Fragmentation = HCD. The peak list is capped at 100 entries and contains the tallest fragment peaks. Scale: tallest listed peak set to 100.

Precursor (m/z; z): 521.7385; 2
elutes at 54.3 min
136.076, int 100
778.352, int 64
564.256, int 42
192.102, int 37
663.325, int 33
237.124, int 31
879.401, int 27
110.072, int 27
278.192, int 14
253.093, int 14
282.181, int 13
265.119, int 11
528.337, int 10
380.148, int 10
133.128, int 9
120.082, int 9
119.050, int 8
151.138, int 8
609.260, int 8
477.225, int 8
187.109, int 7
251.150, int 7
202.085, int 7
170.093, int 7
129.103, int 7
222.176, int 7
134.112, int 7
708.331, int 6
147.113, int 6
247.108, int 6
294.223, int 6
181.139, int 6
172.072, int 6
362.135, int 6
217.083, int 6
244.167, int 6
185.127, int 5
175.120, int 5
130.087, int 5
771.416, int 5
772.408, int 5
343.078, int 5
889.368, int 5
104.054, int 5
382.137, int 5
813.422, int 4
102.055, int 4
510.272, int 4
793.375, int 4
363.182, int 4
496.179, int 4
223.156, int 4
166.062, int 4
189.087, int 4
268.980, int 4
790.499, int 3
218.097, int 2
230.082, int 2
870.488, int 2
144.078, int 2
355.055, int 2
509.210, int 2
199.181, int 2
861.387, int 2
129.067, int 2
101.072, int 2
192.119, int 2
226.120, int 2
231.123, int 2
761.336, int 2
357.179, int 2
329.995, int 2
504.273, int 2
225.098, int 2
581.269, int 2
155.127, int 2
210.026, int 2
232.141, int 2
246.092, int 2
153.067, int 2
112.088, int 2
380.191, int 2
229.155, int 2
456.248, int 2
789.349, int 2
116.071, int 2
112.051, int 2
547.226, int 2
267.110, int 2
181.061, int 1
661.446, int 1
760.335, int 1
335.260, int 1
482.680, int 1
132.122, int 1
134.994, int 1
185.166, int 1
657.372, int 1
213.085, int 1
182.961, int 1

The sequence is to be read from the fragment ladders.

Converting the precursor at m/z 521.7385 (2+) to neutral mass gives 1041.462 Da.

y series from the C-terminal end, starting value H2O + H+ (19.018):
y1 175.120: +156.102 = R
y2 232.141: +57.021 = G
y3 363.182: +131.041 = M
y4 477.225: +114.043 = N
y5 564.256: +87.031 = S
y6 663.325: +99.069 = V
y7 778.352: +115.027 = D
y8 879.401: +101.049 = T
Interval from the last y ion to the full peptide (MH+): 163.07 = Y

Stepping through the b ions from the N-terminus, beginning from a proton (1.007):
b2 265.119: +264.112 = perhaps T + Y (order unknown)
b3 380.148: +115.029 = D

The spectrum is assigned to YTDVSNMGR, calculated mass 1041.455 Da.

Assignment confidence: high
Fragment assignments: 136.076 [Imm-Y], 778.352 [y7], 564.256 [y5], 663.325 [y6], 237.124 [a2], 879.401 [y8], 265.119 [b2], 380.148 [b3], 477.225 [y4], 187.109 [VS internal], 247.108 [b2-H2O], 362.135 [b3-H2O], 217.083 [TD internal], 175.120 [y1], 104.054 [Imm-M], 363.182 [y3], 189.087 [TD-CO internal], 218.097 [NM-CO internal], 861.387 [y8-H2O], 232.141 [y2], 246.092 [NM internal], 112.088 [Imm-R-NH3], 547.226 [y5-NH3], 760.335 [y7-H2O]